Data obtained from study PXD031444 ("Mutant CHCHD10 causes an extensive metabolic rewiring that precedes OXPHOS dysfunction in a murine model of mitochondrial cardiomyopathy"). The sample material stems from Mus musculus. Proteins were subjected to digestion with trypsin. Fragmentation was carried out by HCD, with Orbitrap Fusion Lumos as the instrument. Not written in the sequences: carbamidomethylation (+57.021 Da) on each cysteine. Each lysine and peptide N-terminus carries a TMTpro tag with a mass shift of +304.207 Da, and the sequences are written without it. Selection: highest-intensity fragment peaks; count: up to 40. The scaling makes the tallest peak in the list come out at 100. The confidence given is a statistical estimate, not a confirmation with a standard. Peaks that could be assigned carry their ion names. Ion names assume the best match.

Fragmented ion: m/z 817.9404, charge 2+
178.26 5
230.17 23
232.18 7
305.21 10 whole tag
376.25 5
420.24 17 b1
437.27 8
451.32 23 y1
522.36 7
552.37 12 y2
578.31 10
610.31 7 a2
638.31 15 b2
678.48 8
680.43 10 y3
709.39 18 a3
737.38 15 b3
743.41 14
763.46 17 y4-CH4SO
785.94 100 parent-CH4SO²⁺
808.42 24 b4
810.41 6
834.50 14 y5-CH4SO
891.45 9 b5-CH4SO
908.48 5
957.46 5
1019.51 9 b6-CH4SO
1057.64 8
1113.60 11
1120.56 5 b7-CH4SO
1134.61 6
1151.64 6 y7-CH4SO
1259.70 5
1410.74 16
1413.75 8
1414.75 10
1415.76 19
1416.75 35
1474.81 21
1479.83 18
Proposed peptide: DW[Dioxidation]VAM[Oxidation]QTK
Confidence: highly likely
Chemical formula: C59[13C]14H117N13[15N]4O22S | Monoisotopic mass: 1633.8631 Da | Precursor mass error: +1.9 ppm | Explained intensity: 54% | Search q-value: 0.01 | From protein: Cytochrome c oxidase subunit 4 isoform 1, mitochondrial (Cox4i1, P19783) | Residues: 136-143 | Residues whose order the peaks leave open: none